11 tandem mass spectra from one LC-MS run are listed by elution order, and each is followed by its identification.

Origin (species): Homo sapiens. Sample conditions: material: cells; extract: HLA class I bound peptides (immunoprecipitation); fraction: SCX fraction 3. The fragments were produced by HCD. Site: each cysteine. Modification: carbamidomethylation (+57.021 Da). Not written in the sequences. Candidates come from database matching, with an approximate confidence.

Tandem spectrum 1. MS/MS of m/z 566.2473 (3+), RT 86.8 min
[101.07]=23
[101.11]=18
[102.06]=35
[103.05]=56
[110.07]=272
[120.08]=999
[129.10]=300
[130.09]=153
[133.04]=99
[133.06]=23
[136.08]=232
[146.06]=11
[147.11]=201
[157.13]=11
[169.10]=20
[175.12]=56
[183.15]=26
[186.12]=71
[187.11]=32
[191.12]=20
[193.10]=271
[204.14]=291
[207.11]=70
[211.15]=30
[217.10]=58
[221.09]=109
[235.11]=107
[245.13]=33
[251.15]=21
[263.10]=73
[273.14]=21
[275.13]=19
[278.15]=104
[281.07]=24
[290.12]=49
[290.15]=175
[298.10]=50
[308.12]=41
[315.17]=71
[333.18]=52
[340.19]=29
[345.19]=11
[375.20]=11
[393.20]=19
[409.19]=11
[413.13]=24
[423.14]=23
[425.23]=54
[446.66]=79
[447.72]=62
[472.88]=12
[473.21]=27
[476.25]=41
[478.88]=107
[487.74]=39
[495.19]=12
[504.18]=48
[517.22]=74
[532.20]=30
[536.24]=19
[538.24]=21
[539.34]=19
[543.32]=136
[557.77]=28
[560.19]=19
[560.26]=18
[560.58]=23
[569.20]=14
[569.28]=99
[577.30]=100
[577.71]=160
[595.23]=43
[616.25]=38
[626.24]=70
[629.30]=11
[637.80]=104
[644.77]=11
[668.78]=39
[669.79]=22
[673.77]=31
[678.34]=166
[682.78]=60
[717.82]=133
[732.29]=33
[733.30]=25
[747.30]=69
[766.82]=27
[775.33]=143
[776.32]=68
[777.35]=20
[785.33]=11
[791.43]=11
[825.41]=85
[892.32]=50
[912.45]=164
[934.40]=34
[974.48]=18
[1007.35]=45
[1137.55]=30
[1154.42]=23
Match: FDCHYCRDPLQ(deam)GK
ID confidence: very high
Next best: -
Fragment annotation: 120.08 (imm(F)) | 129.10 (y1-18) | 204.14 (y2) | 110.07 (imm(H)) | 136.08 (imm(Y)) | 147.11 (y1) | 577.71 (b8^2) | 130.09 (y1-17) | 775.33 (y12^2) | 543.32 (y5) | 717.82 (y11^2) | 235.11 (a2) | 478.88 (y11^3) | 637.80 (y10^2) | 569.28 (y9^2) | 133.04 (imm(C(cam))) | 517.22 (y12^3) | 263.10 (b2) | 315.17 (y3-18) | 186.12 (y2-18) | 626.24 (b9^2) | 747.30 (b11^2) | 682.78 (b10^2) | 333.18 (y3) | 298.10 (internal CH) | 595.23 (internal YCRD) | 487.74 (y8^2) | 187.11 (y2-17) | 673.77 (b10-18^2) | 211.15 (internal PL) | 1137.55 (y9) | 532.20 (a4) | 340.19 (internal PLQ(deam)) | 766.82 (y12-17^2) | 183.15 (internal PL-28) | 413.13 (internal DCH) | 560.58 (precursor-17^3) | 1154.42 (b8) | 423.14 (b3) | 560.19 (b4) | 974.48 (y8) | 560.26 (y9-18^2) | 101.11 (imm(K)) | 569.20 (b8-17^2)

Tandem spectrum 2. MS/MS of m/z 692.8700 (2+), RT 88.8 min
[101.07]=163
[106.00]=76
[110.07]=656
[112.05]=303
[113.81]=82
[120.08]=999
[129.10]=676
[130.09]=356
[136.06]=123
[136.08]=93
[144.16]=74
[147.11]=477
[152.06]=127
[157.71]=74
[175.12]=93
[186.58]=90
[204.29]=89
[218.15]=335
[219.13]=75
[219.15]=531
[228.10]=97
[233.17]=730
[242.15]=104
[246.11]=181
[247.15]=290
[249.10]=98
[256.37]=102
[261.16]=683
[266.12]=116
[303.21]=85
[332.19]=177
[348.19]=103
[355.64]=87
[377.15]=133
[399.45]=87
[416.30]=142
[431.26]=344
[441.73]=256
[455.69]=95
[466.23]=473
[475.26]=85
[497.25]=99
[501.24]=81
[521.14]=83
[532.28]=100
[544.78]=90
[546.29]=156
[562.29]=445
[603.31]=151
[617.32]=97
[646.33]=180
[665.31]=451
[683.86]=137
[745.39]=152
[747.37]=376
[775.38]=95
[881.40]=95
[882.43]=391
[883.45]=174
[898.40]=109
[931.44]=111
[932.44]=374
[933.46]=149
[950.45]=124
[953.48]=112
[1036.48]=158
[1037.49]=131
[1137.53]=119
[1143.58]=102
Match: FLLQHQADVNAK with an M+1 precursor
ID confidence: high
Next best: -
Fragment annotation: 120.08 (imm(F)) | 233.17 (a2) | 261.16 (b2) | 129.10 (y1-18) | 110.07 (imm(H)) | 147.11 (y1) | 562.29 (y10^2) | 882.43 (y8) | 130.09 (y1-17) | 431.26 (y4) | 218.15 (y2) | 441.73 (y8^2) | 332.19 (y3) | 101.07 (imm(Q)) | 546.29 (y5) | 745.39 (y7) | 683.86 (precursor-17^2) | 266.12 (internal QH) | 953.48 (b8) | 242.15 (internal LQ) | 497.25 (y9-17^2) | 617.32 (y6)

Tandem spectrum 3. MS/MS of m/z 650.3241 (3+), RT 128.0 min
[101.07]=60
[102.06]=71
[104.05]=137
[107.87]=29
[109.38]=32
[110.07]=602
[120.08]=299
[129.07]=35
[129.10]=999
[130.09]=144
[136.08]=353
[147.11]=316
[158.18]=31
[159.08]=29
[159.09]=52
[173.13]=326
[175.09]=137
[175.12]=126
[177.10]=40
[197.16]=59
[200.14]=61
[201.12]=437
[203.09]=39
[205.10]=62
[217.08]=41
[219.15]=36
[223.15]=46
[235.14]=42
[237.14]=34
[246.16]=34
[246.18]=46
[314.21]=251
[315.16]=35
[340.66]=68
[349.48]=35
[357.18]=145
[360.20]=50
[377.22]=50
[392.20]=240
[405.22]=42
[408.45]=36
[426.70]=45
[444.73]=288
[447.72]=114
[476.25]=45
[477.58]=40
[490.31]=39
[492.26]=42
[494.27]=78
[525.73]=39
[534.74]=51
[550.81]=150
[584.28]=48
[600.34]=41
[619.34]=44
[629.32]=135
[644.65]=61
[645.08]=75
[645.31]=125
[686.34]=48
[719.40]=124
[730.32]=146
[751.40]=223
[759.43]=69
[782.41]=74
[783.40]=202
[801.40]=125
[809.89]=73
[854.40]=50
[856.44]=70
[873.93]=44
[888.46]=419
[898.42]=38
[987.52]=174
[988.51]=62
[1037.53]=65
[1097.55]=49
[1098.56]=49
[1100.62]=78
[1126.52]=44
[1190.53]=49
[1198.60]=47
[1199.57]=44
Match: MAKPDHATSEVYEIMVK
ID confidence: very high
Next best: -
Fragment annotation: 129.10 (y1-18) | 110.07 (imm(H)) | 136.08 (imm(Y)) | 147.11 (y1) | 730.32 (b13^2) | 130.09 (y1-17) | 175.09 (a2) | 104.05 (imm(M)) | 801.40 (y14-17^2) | 782.41 (y6) | 809.89 (y14^2) | 102.06 (imm(E)) | 340.66 (b6^2) | 644.65 (precursor-17^3) | 534.74 (b10^2) | 377.22 (y3) | 360.20 (y3-17) | 1097.55 (y9) | 584.28 (b11^2) | 1198.60 (y10) | 246.18 (y2) | 426.70 (b8^2) | 873.93 (y15^2) | 619.34 (y5) | 203.09 (b2) | 490.31 (y4) | 525.73 (b10-18^2)
Likely co-fragmented peptide: TVIVHGFTLGEK, charge 2, m/z 650.87; its peaks: 201.12 (b2) | 314.21 (b3) | 751.40 (y7) | 888.46 (y8) | 987.52 (y9)

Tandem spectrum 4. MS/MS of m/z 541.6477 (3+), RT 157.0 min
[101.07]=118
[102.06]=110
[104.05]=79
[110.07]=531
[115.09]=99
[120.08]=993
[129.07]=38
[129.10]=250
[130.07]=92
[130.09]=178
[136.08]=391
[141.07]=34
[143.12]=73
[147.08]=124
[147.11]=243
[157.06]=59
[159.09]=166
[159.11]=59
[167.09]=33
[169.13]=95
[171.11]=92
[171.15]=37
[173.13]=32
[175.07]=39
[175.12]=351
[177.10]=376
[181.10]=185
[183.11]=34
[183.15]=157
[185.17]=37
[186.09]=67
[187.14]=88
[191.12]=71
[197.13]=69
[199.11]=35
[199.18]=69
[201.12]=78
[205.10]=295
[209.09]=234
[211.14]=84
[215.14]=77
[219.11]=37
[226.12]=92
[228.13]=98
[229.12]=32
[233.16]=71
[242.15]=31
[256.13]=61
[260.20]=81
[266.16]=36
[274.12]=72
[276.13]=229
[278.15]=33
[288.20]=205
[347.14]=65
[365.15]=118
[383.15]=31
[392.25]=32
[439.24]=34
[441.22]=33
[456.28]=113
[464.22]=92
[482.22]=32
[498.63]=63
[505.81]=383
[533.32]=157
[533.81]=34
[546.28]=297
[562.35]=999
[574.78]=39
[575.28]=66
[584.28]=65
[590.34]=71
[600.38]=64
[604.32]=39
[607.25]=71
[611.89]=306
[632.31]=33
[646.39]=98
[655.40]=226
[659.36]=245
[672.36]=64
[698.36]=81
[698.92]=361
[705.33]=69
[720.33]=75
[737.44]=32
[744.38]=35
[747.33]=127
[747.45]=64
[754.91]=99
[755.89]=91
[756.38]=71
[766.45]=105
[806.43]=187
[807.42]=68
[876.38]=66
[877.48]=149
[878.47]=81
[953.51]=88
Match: EPSSVLVQPLRELR
ID confidence: very high
Next best: -
Fragment annotation: 562.35 (y9^2) | 505.81 (y8^2) | 698.92 (y12^2) | 175.12 (y1) | 611.89 (y10^2) | 659.36 (b12-18^2) | 209.09 (b2-18) | 655.40 (y11^2) | 288.20 (y2) | 101.07 (imm(Q)) | 456.28 (y7^2) | 102.06 (a1) | 747.45 (y13^2) | 498.63 (y13^3) | 199.11 (a2) | 482.22 (b5-18) | 392.25 (y6^2) | 383.15 (b4-18)

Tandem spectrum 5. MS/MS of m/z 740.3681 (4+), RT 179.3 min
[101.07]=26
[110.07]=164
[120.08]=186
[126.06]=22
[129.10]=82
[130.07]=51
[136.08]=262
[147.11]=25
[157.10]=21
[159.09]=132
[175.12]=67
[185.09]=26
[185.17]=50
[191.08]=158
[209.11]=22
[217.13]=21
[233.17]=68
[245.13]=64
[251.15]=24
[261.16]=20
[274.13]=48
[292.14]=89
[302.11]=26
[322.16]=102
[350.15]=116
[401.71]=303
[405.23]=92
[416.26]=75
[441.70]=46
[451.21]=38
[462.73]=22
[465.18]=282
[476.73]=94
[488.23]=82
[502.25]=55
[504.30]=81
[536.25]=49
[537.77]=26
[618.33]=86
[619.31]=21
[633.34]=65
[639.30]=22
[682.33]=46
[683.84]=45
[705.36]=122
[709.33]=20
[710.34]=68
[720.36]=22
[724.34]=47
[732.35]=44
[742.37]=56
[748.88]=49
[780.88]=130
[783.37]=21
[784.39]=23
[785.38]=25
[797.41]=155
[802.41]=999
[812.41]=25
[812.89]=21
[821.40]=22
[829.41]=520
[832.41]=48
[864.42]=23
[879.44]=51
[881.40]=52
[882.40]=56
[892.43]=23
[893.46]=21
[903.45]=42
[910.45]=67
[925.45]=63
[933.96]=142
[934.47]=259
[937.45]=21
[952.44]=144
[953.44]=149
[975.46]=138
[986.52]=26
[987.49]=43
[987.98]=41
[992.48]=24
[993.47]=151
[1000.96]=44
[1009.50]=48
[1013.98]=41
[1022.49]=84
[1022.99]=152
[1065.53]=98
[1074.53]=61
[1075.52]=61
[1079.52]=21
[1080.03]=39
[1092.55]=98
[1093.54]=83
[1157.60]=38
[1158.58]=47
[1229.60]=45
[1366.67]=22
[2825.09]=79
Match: GPHLVQ(deam)SDGTVPFWAHAGNAIPSSDQIR
ID confidence: high
Next best: GPHLVQSDGTVPFWAHAGN(deam)AIPSSDQIR (very low)
Fragment annotation (top candidate): 802.41 (y7) | 401.71 (y7^2) | 934.47 (y17^2 13C) | 120.08 (imm(F)) | 110.07 (imm(H)) | 1022.99 (b20^2 13C) | 993.47 (b10) | 933.96 (y17^2) | 975.46 (b10-18) | 159.09 (imm(W)) | 705.36 (y6) | 1092.55 (b11) | 405.23 (b4) | 292.14 (b3) | 618.33 (y5) | 1022.49 (b20^2) | 488.23 (b10-18^2) | 504.30 (b5) | 416.26 (y3) | 710.34 (internal PFWAHA) | 175.12 (y1) | 633.34 (b6) | 245.13 (internal PF) | 925.45 (y17-17^2) | 1075.52 (b11-17) | 1074.53 (b11-18) | 502.25 (internal PFWA) | 274.13 (b3-18) | 1013.98 (b20-17^2) | 1157.60 (y11) | 101.07 (imm(Q)) | 185.09 (internal PS) | 537.77 (b11-18^2) | 986.52 (y9) | 785.38 (y7-17) | 251.15 (internal HL) | 892.43 (b9) | 784.39 (y7-18) | 864.42 (a9) | 209.11 (internal AH) | 720.36 (b7) | 217.13 (internal PF-28) | 157.10 (internal PS-28)

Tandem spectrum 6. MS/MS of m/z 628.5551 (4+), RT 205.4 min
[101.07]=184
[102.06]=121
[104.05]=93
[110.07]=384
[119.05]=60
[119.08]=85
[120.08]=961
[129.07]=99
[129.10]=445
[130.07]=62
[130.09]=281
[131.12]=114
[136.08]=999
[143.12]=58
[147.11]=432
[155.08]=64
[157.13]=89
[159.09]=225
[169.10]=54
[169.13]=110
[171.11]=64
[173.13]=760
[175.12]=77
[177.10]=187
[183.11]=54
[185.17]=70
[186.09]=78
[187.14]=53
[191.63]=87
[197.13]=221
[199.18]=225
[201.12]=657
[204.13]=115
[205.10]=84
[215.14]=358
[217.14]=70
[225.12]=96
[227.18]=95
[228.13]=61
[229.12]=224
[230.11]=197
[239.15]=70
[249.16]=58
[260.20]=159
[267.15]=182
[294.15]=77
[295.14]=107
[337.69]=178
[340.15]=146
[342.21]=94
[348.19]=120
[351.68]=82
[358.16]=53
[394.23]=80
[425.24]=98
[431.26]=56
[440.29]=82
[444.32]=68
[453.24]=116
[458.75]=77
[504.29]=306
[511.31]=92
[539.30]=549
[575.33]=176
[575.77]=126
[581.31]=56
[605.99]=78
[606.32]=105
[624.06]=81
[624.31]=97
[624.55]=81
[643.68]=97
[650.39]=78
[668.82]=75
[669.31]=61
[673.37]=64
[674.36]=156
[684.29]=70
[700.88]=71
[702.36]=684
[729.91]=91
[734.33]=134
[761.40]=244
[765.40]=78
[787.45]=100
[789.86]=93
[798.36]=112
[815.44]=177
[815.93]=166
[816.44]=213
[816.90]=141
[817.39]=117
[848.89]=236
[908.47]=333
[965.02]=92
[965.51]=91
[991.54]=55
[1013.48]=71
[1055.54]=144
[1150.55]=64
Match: VRGPEYLTQMWHFM(ox)CDALIK
ID confidence: very high
Next best: -
Fragment annotation: 136.08 (imm(Y)) | 120.08 (imm(F)) | 702.36 (b6) | 539.30 (b5) | 129.10 (y1-18) | 147.11 (y1) | 110.07 (imm(H)) | 130.09 (y1-17) | 848.89 (y13^2) | 159.09 (imm(W)) | 101.07 (imm(Q)) | 815.44 (b7) | 260.20 (y2) | 674.36 (a6) | 734.33 (y11^2) | 575.77 (y9^2) | 102.06 (imm(E)) | 798.36 (y12^2) | 787.45 (a7) | 624.31 (precursor-17^4) | 104.05 (imm(M)) | 789.86 (y12-17^2) | 351.68 (b6^2) | 624.55 (precursor-17^4 13C) | 624.06 (precursor-18^4) | 458.75 (b8^2) | 668.82 (y10^2) | 1013.48 (y8) | 239.15 (b2-17) | 444.32 (y4) | 1150.55 (y9) | 187.14 (y3^2)

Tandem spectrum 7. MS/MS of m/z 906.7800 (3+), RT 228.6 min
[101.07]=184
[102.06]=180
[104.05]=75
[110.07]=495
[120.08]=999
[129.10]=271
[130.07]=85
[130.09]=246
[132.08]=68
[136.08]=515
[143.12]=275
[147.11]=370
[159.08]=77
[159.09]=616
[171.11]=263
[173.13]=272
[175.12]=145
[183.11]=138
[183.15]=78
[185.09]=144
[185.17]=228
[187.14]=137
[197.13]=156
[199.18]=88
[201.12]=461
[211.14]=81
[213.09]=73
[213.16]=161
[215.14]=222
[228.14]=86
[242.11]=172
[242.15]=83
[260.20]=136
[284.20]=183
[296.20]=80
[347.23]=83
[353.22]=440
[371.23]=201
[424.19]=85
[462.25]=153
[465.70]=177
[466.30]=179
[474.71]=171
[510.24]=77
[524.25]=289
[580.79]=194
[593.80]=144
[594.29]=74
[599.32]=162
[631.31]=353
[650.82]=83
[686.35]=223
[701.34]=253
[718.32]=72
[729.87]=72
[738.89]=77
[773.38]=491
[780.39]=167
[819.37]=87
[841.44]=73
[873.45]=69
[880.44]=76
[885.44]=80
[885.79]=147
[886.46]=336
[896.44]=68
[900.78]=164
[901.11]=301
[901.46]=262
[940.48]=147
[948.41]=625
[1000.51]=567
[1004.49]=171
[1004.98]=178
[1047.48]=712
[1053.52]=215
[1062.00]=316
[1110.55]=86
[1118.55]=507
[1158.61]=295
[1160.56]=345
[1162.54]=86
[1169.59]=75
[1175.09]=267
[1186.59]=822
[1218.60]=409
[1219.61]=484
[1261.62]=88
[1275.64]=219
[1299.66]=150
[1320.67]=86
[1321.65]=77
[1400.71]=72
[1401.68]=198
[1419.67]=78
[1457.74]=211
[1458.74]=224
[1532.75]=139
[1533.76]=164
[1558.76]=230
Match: ARDM(ox)DLTEVITGTLWNLSSHDSIK
ID confidence: high
Next best: -
Fragment annotation: 1186.59 (y10) | 1047.48 (b9) | 948.41 (b8) | 159.09 (imm(W)) | 1000.51 (y9) | 110.07 (imm(H)) | 773.38 (y7) | 201.12 (internal LS) | 147.11 (y1) | 631.31 (b11^2) | 1160.56 (b10) | 886.46 (y8) | 901.11 (precursor-17^3) | 524.25 (b9^2) | 173.13 (internal LS-28) | 129.10 (y1-18) | 701.34 (b13-18^2) | 130.09 (y1-17) | 185.17 (internal VI-28) | 1458.74 (y13 13C) | 686.35 (y6) | 215.14 (internal LT) | 1457.74 (y13) | 371.23 (internal VITG) | 1401.68 (b13-18) | 580.79 (b10^2) | 102.06 (imm(E)) | 465.70 (b8-18^2) | 474.71 (b8^2) | 900.78 (precursor-18^3) | 1533.76 (b14 13C) | 599.32 (y5) | 213.16 (internal VI) | 197.13 (internal LT-18) | 462.25 (y4) | 1299.66 (y11) | 593.80 (y10^2) | 1532.75 (b14) | 183.11 (internal LS-18) | 187.14 (internal LT-28) | 260.20 (y2) | 1261.62 (b11) | 819.37 (b7) | 228.14 (internal NL) | 650.82 (b12-18^2) | 347.23 (y3) | 1419.67 (b13) | 104.05 (imm(M)) | 1400.71 (y12) | 718.32 (b6)

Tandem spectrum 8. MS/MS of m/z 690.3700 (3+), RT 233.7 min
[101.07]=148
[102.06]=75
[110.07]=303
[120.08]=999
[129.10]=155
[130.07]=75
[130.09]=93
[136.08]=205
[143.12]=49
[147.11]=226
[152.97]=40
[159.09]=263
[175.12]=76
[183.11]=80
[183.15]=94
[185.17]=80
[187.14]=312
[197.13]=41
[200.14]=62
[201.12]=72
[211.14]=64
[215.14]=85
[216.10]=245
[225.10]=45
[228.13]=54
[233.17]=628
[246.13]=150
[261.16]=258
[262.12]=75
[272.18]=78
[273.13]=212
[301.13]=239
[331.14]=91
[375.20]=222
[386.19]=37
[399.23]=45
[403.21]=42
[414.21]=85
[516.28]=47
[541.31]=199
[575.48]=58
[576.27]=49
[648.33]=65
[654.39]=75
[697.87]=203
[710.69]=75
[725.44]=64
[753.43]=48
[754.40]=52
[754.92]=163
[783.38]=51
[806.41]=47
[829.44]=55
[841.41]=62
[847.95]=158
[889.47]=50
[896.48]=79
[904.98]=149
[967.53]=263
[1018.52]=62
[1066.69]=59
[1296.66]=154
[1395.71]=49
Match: LFNWIVDN(deam)VNQALHSAVK
ID confidence: high
Next best: -
Fragment annotation: 120.08 (imm(F)) | 233.17 (a2) | 110.07 (imm(H)) | 159.09 (imm(W)) | 967.53 (y9) | 261.16 (b2) | 301.13 (internal NW) | 147.11 (y1) | 375.20 (b3) | 273.13 (internal NW-28) | 541.31 (y5) | 754.92 (y14^2) | 847.95 (y15^2) | 129.10 (y1-18) | 1296.66 (y12) | 904.98 (y16^2) | 101.07 (imm(Q)) | 130.09 (y1-17) | 414.21 (internal NWI) | 654.39 (y6) | 262.12 (internal FN) | 725.44 (y7) | 1395.71 (y13)

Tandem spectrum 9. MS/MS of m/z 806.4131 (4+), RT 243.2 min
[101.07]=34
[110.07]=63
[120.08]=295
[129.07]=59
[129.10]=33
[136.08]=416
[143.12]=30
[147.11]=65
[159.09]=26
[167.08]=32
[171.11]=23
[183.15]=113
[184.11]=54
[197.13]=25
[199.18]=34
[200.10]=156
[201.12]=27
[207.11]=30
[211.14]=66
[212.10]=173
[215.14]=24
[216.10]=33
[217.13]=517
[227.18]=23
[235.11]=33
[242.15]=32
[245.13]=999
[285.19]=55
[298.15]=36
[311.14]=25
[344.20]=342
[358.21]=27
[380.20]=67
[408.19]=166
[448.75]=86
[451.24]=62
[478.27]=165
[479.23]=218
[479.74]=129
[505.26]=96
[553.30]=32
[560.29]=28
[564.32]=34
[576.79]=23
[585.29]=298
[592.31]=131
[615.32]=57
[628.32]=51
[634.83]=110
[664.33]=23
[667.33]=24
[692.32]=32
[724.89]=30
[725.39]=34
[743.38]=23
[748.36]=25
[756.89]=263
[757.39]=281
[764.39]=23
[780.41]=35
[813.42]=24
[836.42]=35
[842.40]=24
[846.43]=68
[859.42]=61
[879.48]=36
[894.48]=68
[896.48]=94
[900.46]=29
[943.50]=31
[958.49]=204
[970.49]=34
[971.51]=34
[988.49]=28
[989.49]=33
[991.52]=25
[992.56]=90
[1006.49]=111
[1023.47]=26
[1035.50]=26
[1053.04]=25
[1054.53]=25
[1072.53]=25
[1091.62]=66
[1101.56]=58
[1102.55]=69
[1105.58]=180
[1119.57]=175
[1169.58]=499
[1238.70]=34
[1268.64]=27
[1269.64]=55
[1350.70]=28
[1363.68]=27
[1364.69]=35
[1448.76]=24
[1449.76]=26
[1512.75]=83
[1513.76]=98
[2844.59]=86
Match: GAALSQTTEFLPFYALPFVPNPM(ox)VHPSFK
ID confidence: very high
Next best: -
Fragment annotation: 1169.58 (y10) | 136.08 (imm(Y)) | 344.20 (internal PFV) | 585.29 (y10^2) | 120.08 (imm(F)) | 757.39 (y13^2 13C) | 756.89 (y13^2) | 479.23 (internal PFYA) | 958.49 (y8) | 1105.58 (y10-64) | 1119.57 (b11) | 408.19 (internal PFY) | 478.27 (y4) | 200.10 (b3) | 592.31 (internal PFYAL) | 479.74 (y8^2) | 1006.49 (b10) | 634.83 (y11^2) | 1513.76 (y13 13C) | 1512.75 (y13) | 1102.55 (b11-17) | 894.48 (y8-64) | 147.11 (y1) | 110.07 (imm(H)) | 859.42 (b9) | 129.07 (b2) | 1101.56 (b11-18) | 615.32 (y5) | 1364.69 (b25-17^2) | 101.07 (a2) | 725.39 (y13-64^2 13C) | 989.49 (b10-18 13C) | 129.10 (y1-18) | 553.30 (y10-64^2) | 692.32 (internal PNPM(ox)VH) | 724.89 (y13-64^2) | 988.49 (b10-18) | 1363.68 (b13) | 1268.64 (y11) | 358.21 (internal FLP) | 1054.53 (y9-18) | 1072.53 (y9) | 842.40 (b9-17) | 813.42 (y14^2)

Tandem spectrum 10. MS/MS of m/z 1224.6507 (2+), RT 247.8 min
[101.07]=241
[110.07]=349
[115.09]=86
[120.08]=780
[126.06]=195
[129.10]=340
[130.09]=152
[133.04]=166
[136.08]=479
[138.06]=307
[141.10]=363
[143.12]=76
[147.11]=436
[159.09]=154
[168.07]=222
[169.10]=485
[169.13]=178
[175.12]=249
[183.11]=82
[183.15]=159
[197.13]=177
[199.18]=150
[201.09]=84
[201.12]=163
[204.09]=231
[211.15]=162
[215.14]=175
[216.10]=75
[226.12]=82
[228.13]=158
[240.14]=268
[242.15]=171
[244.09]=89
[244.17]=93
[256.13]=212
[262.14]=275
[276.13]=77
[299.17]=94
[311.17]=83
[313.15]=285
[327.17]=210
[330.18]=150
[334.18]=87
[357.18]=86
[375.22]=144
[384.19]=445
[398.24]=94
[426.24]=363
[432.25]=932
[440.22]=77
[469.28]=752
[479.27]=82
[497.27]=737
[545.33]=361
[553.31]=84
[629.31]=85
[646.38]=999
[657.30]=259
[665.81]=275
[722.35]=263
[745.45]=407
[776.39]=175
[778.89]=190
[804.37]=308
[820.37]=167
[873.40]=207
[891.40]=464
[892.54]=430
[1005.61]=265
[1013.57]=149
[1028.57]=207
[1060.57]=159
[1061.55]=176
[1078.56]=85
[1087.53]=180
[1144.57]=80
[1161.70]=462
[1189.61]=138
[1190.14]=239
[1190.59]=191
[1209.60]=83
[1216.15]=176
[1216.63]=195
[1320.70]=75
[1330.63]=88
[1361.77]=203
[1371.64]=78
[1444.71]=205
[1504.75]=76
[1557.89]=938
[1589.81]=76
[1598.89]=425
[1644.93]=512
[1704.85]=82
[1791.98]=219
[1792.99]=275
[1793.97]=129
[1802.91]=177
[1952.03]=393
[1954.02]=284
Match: APASGICFSPVNELLFVTIGLDK
ID confidence: very high
Next best: -
Fragment annotation: 646.38 (y6) | 1557.89 (y14) | 432.25 (y4) | 120.08 (imm(F)) | 469.28 (a6) | 497.27 (b6) | 1644.93 (y15) | 169.10 (b2) | 891.40 (b9) | 384.19 (b5) | 147.11 (y1) | 745.45 (y7) | 1952.03 (y17) | 426.24 (internal PASGI) | 141.10 (a2) | 545.33 (y5) | 129.10 (y1-18) | 804.37 (b8) | 313.15 (internal PASG) | 1792.99 (y16 13C) | 262.14 (y2) | 240.14 (b3) | 1005.61 (y9) | 657.30 (b7) | 1791.98 (y16) | 256.13 (internal PAS) | 327.17 (b4) | 873.40 (b9-18) | 1361.77 (y12) | 1087.53 (b11) | 169.13 (internal PV-28) | 197.13 (internal PV) | 1802.91 (b17) | 1216.15 (precursor-17^2) | 215.14 (internal TI) | 133.04 (imm(C(cam))) | 201.12 (internal VT) | 130.09 (y1-17) | 375.22 (y3) | 299.17 (a4) | 244.09 (internal NE) | 1330.63 (b13) | 357.18 (internal NEL) | 629.31 (a7) | 311.17 (internal PVN) | 479.27 (b6-18) | 183.11 (internal VT-18) | 440.22 (internal PVNE) | 216.10 (internal ASG)

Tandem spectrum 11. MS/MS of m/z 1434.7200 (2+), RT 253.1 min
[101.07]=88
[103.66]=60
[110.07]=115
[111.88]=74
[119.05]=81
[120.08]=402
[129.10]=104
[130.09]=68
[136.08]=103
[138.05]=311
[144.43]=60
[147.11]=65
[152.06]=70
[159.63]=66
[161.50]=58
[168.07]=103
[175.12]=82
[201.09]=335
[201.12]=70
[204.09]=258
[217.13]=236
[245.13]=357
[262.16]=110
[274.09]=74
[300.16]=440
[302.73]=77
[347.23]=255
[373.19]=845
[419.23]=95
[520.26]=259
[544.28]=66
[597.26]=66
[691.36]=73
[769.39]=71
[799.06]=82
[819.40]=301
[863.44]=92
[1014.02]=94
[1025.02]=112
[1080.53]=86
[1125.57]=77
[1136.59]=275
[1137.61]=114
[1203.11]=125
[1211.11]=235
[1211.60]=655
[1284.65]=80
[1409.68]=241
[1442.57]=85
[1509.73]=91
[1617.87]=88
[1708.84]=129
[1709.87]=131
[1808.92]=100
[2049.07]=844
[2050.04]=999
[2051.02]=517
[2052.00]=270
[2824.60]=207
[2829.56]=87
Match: EAVFPFQPGSVAEVCITFDQANLTVK with an M+1 precursor
ID confidence: high
Next best: -
Fragment annotation: 373.19 (internal PFQ) | 1211.60 (y22^2 13C) | 300.16 (b3) | 120.08 (imm(F)) | 201.09 (b2) | 819.40 (b7) | 1136.59 (y10) | 520.26 (internal FPFQ) | 347.23 (y3) | 1211.11 (y22^2) | 1708.84 (y15) | 1025.02 (y19^2) | 129.10 (y1-18) | 101.07 (imm(Q)) | 1080.53 (y20-17^2) | 1284.65 (y23^2) | 130.09 (y1-17) | 544.28 (b5) | 147.11 (y1)